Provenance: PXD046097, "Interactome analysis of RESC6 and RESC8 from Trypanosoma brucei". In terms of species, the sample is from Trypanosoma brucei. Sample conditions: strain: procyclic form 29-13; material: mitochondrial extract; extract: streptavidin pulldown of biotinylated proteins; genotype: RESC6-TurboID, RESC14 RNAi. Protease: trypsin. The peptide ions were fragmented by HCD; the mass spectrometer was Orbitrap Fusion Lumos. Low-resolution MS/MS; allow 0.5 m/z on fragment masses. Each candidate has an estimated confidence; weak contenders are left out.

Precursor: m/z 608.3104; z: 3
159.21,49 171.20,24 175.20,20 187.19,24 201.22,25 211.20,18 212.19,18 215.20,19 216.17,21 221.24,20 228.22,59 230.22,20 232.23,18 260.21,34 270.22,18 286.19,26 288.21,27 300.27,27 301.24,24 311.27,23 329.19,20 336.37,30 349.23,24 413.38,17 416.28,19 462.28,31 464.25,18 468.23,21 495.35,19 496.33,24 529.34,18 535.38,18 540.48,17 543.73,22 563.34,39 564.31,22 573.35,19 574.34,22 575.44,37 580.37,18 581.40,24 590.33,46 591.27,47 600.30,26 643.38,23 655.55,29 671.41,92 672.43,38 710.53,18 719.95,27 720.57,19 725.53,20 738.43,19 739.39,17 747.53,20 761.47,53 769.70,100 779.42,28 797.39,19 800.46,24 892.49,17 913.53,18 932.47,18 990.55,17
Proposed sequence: HYYVFSILEPNVEGR, probability 0.99
Modifications: none
Backbone bonds with an ion: 9 of 14
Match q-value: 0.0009
Source protein: 30S Ribosomal protein S17, putative (Tb09.211.2580, Q38DP8)
Protein positions: 158-172
Order taken from the database: H1-Y3, F5-S6, N11-E13
Assigned peaks:
ion	m/z
y1	175.20
y2	232.23
y5	574.34
y6	671.41
y6++	336.37
y7	800.46
y8	913.53
b3	464.25
b4	563.34
b6	797.39
b6-H2O	779.42
y6 isotope	672.43